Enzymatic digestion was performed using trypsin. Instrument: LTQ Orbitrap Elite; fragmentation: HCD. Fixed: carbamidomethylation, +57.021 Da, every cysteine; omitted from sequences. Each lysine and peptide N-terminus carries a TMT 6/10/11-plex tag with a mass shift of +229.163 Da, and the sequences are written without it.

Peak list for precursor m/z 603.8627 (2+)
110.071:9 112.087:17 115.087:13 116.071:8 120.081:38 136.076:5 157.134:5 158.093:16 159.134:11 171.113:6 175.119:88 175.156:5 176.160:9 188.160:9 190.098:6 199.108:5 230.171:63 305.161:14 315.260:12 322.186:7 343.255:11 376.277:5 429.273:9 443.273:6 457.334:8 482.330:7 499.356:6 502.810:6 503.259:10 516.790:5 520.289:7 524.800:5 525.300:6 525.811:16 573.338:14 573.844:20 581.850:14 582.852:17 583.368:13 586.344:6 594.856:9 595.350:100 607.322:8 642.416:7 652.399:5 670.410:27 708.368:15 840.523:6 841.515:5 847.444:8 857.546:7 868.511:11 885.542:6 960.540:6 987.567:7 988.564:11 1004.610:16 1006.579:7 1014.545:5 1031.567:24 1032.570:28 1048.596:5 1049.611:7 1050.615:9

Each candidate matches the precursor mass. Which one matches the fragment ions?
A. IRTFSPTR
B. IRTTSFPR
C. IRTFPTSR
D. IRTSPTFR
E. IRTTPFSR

Candidate D: IRTSPTFR.

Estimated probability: 99%
Marked peaks: immonium R-NH3 = 112.09, immonium F = 120.08, y1-NH3+ = 158.09, internal PT-CO = 171.11, y1+ = 175.12, internal PT = 199.11, tag ion = 230.17, y2-NH3+ = 305.16, a1+ = 315.26, y2+ = 322.19, b1+ = 343.26, b6++ = 443.27, b2-NH3+ = 482.33, b2+ = 499.36, y4-NH3+ = 503.26, y4+ = 520.29, p-H2O++ = 594.86, p-NH3++ = 595.35, y5+ = 607.32, b4-NH3+ = 670.41, y6+ = 708.37, y7-NH3+ = 847.44, a6+ = 857.55, b6-NH3+ = 868.51, b6+ = 885.54